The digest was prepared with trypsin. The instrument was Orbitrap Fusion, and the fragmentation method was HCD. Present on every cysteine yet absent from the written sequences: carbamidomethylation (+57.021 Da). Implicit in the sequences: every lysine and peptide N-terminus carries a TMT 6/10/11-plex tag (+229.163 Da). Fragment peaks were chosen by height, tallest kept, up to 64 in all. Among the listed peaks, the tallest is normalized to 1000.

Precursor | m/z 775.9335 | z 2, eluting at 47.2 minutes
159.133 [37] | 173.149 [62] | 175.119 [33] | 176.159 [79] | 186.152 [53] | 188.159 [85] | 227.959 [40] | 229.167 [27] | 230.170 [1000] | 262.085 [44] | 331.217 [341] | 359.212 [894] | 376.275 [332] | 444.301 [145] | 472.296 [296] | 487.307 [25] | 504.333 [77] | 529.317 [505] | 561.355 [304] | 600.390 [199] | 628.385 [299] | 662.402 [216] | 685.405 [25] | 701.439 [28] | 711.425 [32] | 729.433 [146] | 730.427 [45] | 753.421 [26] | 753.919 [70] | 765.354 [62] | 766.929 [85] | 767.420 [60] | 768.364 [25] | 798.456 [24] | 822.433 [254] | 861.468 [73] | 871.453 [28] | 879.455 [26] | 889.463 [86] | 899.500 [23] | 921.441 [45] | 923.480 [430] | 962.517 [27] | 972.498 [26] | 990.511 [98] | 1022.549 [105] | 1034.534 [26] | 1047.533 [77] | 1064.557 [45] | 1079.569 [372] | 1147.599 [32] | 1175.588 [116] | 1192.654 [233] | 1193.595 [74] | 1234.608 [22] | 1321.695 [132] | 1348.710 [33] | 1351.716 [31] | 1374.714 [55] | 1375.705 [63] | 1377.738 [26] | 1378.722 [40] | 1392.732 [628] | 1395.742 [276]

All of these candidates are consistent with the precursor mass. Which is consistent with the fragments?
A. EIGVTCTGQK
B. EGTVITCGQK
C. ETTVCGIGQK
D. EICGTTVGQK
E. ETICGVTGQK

A.

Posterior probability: 0.99
Assigned peaks: 230.170 [whole tag], 262.085 [internal TC], 331.217 [a1+], 359.212 [b1+], 376.275 [y1+], 444.301 [a2+], 472.296 [b2+], 487.307 [y2-NH3+], 504.333 [y2+], 529.317 [b3+], 561.355 [y3+], 600.390 [a4+], 628.385 [b4+], 662.402 [y4+], 701.439 [a5+], 711.425 [b5-H2O+], 729.433 [b5+], 766.929 [parent-H2O++], 767.420 [parent-NH3++], 822.433 [y5+], 861.468 [a6+], 871.453 [b6-H2O+], 889.463 [b6+], 923.480 [y6+], 962.517 [a7+], 972.498 [b7-H2O+], 990.511 [b7+], 1022.549 [y7+], 1047.533 [b8+], 1079.569 [y8+], 1147.599 [a9+], 1175.588 [b9+], 1192.654 [y9+]